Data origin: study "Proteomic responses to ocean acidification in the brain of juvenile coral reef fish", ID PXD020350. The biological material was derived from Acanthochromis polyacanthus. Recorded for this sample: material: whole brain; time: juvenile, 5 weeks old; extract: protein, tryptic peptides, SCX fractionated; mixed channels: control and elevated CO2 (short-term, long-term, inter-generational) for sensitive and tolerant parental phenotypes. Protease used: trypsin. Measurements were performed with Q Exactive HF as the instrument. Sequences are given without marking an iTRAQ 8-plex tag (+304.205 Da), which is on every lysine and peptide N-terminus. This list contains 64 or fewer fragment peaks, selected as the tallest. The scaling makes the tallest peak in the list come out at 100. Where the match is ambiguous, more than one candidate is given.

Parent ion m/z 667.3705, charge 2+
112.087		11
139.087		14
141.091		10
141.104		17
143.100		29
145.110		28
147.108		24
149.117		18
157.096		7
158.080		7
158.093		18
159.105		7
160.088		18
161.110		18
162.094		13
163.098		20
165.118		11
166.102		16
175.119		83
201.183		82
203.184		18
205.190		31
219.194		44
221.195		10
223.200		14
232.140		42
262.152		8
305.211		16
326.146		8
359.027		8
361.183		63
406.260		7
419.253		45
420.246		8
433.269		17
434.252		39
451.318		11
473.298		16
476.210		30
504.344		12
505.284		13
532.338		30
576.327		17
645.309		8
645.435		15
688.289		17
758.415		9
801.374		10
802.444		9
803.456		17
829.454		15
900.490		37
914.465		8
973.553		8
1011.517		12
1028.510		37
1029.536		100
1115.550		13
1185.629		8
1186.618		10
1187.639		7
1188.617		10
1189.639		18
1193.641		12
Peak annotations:
175.12 y(1)
232.14 y(2)
361.18 y(3)
758.42 y(7)
829.45 y(8)
900.49 y(9)
434.25 b(1)
576.33 b(3)
803.46 b(5)
973.55 b(7)
158.09 y(1)-NH3
406.26 a(1)
112.09 imm(R-NH3)
305.21 cleaved tag
Top candidate: EAAINVAEGR
Confidence: 99%
Modifications: only the fixed ones; Molecular formula: C49[13C]7H96N17[15N]O19; Calculated monoisotopic mass: 1332.7304 Da; Error: -3.0 ppm; Protein match: Stomatin-like protein 2, mitochondrial (A0A3Q1EC22); Residues: 216-225; Neutral mass: 1332.726 Da; Residues the ladder does not order: I4-N5, V6-A7